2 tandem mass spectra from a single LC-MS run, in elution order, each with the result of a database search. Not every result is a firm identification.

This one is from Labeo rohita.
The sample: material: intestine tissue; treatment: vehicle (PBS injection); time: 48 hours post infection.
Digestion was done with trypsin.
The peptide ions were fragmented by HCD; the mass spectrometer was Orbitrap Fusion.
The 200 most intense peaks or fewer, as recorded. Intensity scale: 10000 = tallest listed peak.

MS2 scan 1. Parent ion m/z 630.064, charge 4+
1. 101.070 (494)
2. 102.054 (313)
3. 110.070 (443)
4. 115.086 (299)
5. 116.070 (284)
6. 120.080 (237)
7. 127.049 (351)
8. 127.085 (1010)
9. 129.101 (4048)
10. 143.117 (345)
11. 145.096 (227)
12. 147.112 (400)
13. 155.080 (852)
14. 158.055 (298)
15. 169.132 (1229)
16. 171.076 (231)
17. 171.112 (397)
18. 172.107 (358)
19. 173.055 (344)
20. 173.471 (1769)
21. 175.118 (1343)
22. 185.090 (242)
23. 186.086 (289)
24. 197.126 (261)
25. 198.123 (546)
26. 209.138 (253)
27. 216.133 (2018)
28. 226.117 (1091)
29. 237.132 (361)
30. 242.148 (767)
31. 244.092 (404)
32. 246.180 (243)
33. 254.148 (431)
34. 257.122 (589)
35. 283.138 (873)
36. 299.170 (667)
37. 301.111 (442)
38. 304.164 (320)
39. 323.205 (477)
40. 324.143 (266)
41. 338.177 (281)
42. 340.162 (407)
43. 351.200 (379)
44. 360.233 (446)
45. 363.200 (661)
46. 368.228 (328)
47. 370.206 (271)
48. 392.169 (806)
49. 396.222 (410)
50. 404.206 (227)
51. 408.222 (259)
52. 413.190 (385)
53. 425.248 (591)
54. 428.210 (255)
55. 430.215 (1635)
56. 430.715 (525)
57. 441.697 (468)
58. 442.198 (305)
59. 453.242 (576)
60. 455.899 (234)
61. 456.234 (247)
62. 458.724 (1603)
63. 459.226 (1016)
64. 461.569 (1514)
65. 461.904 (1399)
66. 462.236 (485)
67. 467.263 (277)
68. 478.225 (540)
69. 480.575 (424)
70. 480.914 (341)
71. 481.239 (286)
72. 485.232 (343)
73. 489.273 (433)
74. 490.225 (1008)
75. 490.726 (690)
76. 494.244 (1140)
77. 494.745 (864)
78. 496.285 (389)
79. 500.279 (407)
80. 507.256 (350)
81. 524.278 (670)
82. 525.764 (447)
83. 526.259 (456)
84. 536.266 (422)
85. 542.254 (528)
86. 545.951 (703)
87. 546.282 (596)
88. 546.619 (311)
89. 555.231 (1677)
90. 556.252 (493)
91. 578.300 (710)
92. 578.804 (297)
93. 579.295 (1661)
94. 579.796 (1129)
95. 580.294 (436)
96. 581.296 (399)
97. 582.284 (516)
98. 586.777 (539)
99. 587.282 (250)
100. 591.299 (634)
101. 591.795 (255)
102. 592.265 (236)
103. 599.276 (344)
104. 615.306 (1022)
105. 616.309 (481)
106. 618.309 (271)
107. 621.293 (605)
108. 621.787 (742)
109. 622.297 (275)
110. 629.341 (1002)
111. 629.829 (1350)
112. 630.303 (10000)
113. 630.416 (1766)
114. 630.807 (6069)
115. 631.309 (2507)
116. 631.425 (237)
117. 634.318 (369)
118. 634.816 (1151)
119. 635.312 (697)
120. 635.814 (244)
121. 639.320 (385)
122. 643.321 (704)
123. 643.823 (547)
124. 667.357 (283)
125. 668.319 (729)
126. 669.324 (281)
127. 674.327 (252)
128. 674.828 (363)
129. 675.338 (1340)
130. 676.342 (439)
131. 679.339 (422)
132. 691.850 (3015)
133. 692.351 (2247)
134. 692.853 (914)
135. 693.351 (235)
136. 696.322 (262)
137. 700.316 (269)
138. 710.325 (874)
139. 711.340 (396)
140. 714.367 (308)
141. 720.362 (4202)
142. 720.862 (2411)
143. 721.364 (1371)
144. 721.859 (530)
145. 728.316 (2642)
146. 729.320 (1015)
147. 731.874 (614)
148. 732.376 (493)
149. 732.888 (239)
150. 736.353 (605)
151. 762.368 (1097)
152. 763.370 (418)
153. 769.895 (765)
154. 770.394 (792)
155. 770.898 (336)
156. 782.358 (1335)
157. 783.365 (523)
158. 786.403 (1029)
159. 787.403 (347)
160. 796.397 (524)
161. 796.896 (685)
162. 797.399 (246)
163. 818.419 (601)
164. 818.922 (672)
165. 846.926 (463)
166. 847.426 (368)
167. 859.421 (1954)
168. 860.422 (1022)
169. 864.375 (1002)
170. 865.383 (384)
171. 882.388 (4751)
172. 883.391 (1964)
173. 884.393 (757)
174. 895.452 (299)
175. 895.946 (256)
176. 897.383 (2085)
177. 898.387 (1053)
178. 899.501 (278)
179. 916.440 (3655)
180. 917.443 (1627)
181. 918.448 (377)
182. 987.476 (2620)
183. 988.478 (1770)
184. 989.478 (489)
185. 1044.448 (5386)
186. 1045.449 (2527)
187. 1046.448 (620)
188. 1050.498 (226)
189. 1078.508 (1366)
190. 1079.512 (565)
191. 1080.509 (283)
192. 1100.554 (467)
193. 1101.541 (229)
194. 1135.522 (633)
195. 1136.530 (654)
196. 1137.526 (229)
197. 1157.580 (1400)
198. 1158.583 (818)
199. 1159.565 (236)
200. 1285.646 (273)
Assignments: 175.12 [y1]; 360.23 [y3]; 489.27 [y4]; 618.31 [y5]; 675.34 [y6]; 338.18 [y6^2]; 762.37 [y7]; 859.42 [y8]; 430.22 [y8^2]; 916.44 [y9]; 458.72 [y9^2]; 987.48 [y10]; 494.24 [y10^2]; 1100.55 [y11]; 1157.58 [y12]; 579.30 [y12^2]; 1285.65 [y13]; 643.32 [y13^2]; 691.85 [y14^2]; 461.57 [y14^3]; 720.36 [y15^2]; 480.58 [y15^3]; 769.90 [y16^2]; 818.42 [y17^2]; 545.95 [y17^3]; 846.93 [y18^2]; 895.45 [y19^2]; 173.06 [b2]; 244.09 [b3]; 301.11 [b4]; 542.25 [b6]; 599.28 [b7]; 728.32 [b8]; 413.19 [b9^2]; 882.39 [b10]; 441.70 [b10^2]; 490.23 [b11^2]; 1078.51 [b12]; 1135.52 [b13]; 172.11 [y3-17^2]; 485.23 [y10-18^2]; 634.32 [y13-18^2]; 634.82 [y13-17^2]; 864.38 [b10-18]; 127.09 [internal PG-28]; 143.12 [internal GL-28]; 155.08 [internal PG]; 169.13 [internal PV-28]; 171.08 [internal GP[+15.9949]]; 171.11 [internal GL]; 185.09 [internal PS]; 186.09 [internal QG]; 197.13 [internal PV]; 198.12 [internal PQ-28]; 226.12 [internal PQ]; 242.15 [internal P[+15.9949]K]; 254.15 [internal GPV]; 283.14 [internal GPQ]; 299.17 [internal GP[+15.9949]K]; 351.20 [internal PGPV]; 370.21 [internal AGP[+15.9949]K]; 396.22 [internal PQGL]; 408.22 [internal PGPVG]; 428.21 [internal P[+15.9949]KGE]; 524.28 [internal PQGLAG]; 582.28 [internal P[+15.9949]KGEPG]; 101.07 [Q immonium]; 102.05 [E immonium]; 430.72 [y8^2+i]; 442.20 [b10^2+i]; 459.23 [y9^2+i]; 461.90 [y14^3+i]; 462.24 [y14^3+2i]; 490.73 [b11^2+i]; 494.75 [y10^2+i]; 546.28 [y17^3+i]; 546.62 [y17^3+2i]; 579.80 [y12^2+i]; 580.29 [y12^2+2i]; 635.31 [y13-17^2+i]; 635.81 [y13-17^2+2i]; 643.82 [y13^2+i]; 676.34 [y6+i]; 692.35 [y14^2+i]; 692.85 [y14^2+2i]; 693.35 [y14^2+3i]; 720.86 [y15^2+i]; 721.36 [y15^2+2i]; 721.86 [y15^2+3i]; 729.32 [b8+i]; 763.37 [y7+i]; 770.39 [y16^2+i]; 770.90 [y16^2+2i]; 818.92 [y17^2+i]; 847.43 [y18^2+i]; 860.42 [y8+i]; 865.38 [b10-18+i]; 883.39 [b10+i]; 884.39 [b10+2i]; 895.95 [y19^2+i]; 917.44 [y9+i]; 918.45 [y9+2i]; 988.48 [y10+i]; 989.48 [y10+2i]; 1079.51 [b12+i]; 1080.51 [b12+2i]; 1136.53 [b13+i]; 1137.53 [b13+2i]; 1158.58 [y12+i]
Proposed sequence: GDAGP[+15.9949]KGEPGPVGPQGLAGPSGEEGKR
Match probability: 70%

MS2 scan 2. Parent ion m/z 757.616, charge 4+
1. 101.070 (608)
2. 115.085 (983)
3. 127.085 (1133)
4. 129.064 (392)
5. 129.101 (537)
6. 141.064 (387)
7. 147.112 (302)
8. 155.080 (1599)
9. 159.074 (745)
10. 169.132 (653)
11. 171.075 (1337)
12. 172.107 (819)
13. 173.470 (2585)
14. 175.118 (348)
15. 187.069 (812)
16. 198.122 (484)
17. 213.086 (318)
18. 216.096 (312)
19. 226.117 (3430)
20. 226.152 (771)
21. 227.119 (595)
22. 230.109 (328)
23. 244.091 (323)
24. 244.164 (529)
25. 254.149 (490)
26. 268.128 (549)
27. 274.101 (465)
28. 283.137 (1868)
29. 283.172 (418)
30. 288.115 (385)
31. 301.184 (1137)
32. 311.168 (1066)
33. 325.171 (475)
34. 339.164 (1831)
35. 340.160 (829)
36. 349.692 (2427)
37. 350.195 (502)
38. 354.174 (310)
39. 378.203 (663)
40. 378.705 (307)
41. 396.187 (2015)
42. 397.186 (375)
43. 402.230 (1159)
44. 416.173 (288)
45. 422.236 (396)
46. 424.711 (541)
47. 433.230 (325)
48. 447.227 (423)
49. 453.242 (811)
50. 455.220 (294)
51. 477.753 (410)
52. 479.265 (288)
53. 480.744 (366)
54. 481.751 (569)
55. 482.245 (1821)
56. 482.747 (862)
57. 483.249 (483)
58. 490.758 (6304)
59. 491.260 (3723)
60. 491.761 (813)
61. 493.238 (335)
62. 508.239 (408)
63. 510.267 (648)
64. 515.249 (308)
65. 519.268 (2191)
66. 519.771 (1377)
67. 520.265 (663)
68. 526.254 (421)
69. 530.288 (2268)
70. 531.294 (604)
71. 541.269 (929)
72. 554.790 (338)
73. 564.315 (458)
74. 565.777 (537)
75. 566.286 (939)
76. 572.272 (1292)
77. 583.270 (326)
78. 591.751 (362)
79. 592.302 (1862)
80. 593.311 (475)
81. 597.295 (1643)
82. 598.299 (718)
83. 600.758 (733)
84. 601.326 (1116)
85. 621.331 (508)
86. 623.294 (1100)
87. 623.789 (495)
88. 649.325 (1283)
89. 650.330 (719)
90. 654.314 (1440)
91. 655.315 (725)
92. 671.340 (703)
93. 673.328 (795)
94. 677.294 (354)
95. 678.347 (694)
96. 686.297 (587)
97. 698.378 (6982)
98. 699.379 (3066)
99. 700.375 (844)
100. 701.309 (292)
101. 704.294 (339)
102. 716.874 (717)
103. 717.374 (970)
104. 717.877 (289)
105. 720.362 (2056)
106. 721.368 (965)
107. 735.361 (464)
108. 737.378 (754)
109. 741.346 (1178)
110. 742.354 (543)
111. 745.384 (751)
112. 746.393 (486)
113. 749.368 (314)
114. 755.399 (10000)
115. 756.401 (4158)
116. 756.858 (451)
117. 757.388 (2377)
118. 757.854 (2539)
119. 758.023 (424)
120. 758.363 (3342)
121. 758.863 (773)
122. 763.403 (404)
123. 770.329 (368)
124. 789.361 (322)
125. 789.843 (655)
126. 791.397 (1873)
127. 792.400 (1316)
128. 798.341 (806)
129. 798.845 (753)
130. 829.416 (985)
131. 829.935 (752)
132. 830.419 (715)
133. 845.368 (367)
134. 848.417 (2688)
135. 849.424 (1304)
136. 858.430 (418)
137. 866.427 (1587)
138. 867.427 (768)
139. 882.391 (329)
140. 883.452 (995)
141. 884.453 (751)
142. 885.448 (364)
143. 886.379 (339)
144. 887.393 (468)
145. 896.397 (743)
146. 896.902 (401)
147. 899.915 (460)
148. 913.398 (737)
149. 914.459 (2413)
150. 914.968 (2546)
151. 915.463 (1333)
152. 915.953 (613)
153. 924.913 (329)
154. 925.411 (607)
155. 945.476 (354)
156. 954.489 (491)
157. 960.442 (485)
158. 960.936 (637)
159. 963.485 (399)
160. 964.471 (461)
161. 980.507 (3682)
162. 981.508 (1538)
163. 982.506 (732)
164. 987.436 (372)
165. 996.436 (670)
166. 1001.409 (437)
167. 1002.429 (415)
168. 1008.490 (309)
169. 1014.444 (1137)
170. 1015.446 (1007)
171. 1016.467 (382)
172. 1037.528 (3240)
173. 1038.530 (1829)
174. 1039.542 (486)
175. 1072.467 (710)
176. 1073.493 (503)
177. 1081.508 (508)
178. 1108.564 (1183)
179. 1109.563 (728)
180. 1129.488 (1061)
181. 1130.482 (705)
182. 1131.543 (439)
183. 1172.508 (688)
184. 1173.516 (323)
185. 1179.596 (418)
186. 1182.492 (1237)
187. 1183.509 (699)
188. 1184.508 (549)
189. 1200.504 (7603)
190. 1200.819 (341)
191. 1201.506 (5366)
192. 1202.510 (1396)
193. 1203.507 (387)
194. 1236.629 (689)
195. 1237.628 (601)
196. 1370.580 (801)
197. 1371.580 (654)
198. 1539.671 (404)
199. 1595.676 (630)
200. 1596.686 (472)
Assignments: 147.11 [y1]; 244.16 [y2]; 301.18 [y3]; 402.23 [y4]; 530.29 [y6]; 601.33 [y7]; 698.38 [y8]; 349.69 [y8^2]; 755.40 [y9]; 378.20 [y9^2]; 883.45 [y10]; 980.51 [y11]; 490.76 [y11^2]; 1037.53 [y12]; 519.27 [y12^2]; 1108.56 [y13]; 554.79 [y13^2]; 1179.60 [y14]; 1236.63 [y15]; 716.87 [y17^2]; 745.38 [y18^2]; 914.46 [y22^2]; 187.07 [b2]; 288.12 [b3]; 886.38 [b10]; 1001.41 [b11]; 1200.50 [b14]; 600.76 [b14^2]; 1370.58 [b16]; 1595.68 [b19]; 798.34 [b19^2]; 896.40 [b21^2]; 924.91 [b22^2]; 960.44 [b23^2]; 129.10 [y1-18]; 226.15 [y2-18]; 283.17 [y3-18]; 866.43 [y10-17]; 433.23 [y10-18^2]; 963.49 [y11-17]; 481.75 [y11-18^2]; 482.25 [y11-17^2]; 510.27 [y12-18^2]; 1182.49 [b14-18]; 591.75 [b14-18^2]; 887.39 [b21-18^2]; 987.44 [b24-17^2]; 159.07 [a2]; 1172.51 [a14]; 127.09 [internal GP-28]; 129.06 [internal AG]; 155.08 [internal GP]; 171.08 [internal P[+15.9949]G]; 198.12 [internal PQ-28]; 226.12 [internal PQ]; 230.11 [internal GAT]; 244.09 [internal GDA]; 254.15 [internal GPV]; 268.13 [internal P[+15.9949]GP]; 274.10 [internal TGD]; 283.14 [internal GPQ]; 311.17 [internal GPVG]; 339.16 [internal AP[+15.9949]GP]; 340.16 [internal GPQG]; 354.17 [internal AGPQ]; 396.19 [internal P[+15.9949]GPAG]; 422.24 [internal PAGPV]; 453.24 [internal PVGAAG]; 455.22 [internal PAGATG]; 493.24 [internal P[+15.9949]GPAGP]; 526.25 [internal PKGDAG]; 101.07 [Q immonium]; 227.12 [internal PQ+i]; 350.20 [y8^2+i]; 378.71 [y9^2+i]; 482.75 [y11-17^2+i]; 483.25 [y11-17^2+2i]; 491.26 [y11^2+i]; 491.76 [y11^2+2i]; 519.77 [y12^2+i]; 531.29 [y6+i]; 699.38 [y8+i]; 717.37 [y17^2+i]; 717.88 [y17^2+2i]; 756.40 [y9+i]; 798.85 [b19^2+i]; 867.43 [y10-17+i]; 884.45 [y10+i]; 885.45 [y10+2i]; 896.90 [b21^2+i]; 914.97 [y22^2+i]; 915.46 [y22^2+2i]; 925.41 [b22^2+i]; 960.94 [b23^2+i]; 981.51 [y11+i]; 982.51 [y11+2i]; 1038.53 [y12+i]; 1039.54 [y12+2i]; 1109.56 [y13+i]; 1173.52 [a14+i]; 1201.51 [b14+i]; 1202.51 [b14+2i]; 1203.51 [b14+3i]; 1237.63 [y15+i]; 1371.58 [b16+i]; 1596.69 [b19+i]
Proposed sequence: GETGDSGPKGDAGAP[+15.9949]GPAGPVGAAGPQGPAGATGPK
Match probability: 70%